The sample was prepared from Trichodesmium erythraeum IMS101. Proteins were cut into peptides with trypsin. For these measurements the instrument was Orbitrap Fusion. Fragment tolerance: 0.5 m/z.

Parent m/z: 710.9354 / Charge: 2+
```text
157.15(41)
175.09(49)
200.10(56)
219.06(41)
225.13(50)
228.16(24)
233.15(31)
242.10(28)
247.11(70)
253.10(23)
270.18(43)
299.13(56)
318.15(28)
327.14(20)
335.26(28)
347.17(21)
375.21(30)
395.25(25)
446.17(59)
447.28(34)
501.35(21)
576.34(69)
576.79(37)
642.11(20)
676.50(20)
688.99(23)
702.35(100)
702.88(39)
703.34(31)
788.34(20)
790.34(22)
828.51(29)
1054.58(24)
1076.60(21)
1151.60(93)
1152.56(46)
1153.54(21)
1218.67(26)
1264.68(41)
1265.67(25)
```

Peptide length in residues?
Residue count: 13.

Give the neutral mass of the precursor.
It is 1419.856 Da, since (m/z − 1.00728) × 2 gives that value.

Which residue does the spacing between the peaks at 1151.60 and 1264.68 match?
Gap of 113.08 observed, consistent with residue mass 113.08 for leucine or isoleucine (L/I).

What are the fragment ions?
- 175.09: y1
- 501.35: y5
- 828.51: y8
- 1054.58: y10
- 1151.60: y11
- 576.79: y11++
- 1264.68: y12
- 270.18: b2
- 1076.60: b10
- 157.15: y1-H2O
- 228.16: y2-H2O
- 327.14: y3-H2O
- 253.10: b2-NH3
- 446.17: b4-H2O
- 790.34: b7-NH3
- 242.10: a2
- 702.88: p-NH3++
- 1152.56: y11 M+1
- 1265.67: y12 M+1

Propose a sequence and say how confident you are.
{"RLPPELTIVGVAR": 0.99}

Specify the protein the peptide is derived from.
Glucose-6-phosphate 1-dehydrogenase (zwf, Q118F3), residues 50 to 62.

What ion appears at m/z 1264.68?
Assignment for m/z 1264.68: y12, i.e. the last 12 residues (LPPELTIVGVAR), charge 1+.

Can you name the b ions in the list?
b2 and b10.